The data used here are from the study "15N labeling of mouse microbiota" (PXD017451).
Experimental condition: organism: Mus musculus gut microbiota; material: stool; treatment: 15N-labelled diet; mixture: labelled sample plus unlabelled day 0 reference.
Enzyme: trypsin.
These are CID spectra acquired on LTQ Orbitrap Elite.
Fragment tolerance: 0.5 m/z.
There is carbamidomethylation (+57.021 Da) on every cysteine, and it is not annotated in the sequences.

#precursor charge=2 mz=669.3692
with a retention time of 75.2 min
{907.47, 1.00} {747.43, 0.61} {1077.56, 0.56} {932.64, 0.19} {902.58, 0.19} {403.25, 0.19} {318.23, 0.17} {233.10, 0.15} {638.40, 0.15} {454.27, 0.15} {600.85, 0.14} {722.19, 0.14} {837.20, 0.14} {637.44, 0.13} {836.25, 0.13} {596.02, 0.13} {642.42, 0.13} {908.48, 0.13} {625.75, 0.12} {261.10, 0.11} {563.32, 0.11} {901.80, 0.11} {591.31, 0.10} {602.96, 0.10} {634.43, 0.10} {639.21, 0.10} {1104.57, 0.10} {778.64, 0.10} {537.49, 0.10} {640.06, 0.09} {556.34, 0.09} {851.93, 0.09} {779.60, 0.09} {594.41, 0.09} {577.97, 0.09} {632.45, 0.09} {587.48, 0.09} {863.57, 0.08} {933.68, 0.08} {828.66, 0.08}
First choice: FLGLCPFLGVSK (low); alternatively FLGICPFLGVSK (low)
These differ only by I and L, which have the same mass.
Measured neutral mass: 1336.724 Da
Labelled peaks (first sequence):
y_7: 747.43
y_8: 907.47
y_8^2+: 454.27
y_10: 1077.56
y_11^2+: 596.02
b_2: 261.10
b_3: 318.23
b_5: 591.31
b_10: 1104.57
a_2: 233.10
a_4: 403.25
a_5: 563.32
y_8 isotope: 908.48